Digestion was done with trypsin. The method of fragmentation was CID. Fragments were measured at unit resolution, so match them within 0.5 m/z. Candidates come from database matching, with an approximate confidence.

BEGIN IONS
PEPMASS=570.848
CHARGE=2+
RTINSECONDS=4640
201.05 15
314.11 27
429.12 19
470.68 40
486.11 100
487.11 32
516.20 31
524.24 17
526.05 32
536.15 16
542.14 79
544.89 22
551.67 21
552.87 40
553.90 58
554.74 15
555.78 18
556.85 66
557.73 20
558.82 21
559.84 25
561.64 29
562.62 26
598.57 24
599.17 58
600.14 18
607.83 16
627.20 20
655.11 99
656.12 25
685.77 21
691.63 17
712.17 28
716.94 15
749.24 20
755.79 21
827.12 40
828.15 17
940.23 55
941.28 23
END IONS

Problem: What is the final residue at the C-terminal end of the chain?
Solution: Residue: lysine (K).

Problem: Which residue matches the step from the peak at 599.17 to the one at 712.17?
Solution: The gap equals 113.00 and corresponds to leucine or isoleucine (L/I), which has a residue mass of 113.08.

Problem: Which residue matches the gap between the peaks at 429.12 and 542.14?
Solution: The residue matching the gap of 113.02 is leucine or isoleucine (L/I), residue mass 113.08.

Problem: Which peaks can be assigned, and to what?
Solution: y4 486.11, y5 599.17, y6 712.17, y7 827.12, y8 940.23, y8²⁺ 470.68, b2 201.05, b3 314.11, b4 429.12, b5 542.14, b6 655.11, b5-H2O 524.24, a6 627.20, precursor-H2O²⁺ 561.64, y4 13C 487.11, y5 13C 600.14, b6 13C 656.12, y7 13C 828.15, y8 13C 941.28

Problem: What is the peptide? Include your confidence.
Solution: SLIDLLPEIK
How sure: 0.99

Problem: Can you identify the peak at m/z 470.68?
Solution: It is y8²⁺ at m/z 470.68: the last 8 residues (IDLLPEIK), charge 2+.

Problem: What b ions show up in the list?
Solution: b2, b3, b4, b5 and b6.

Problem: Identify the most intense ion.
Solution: Assignment for m/z 486.11: y4, i.e. the last 4 residues (PEIK), charge 1+.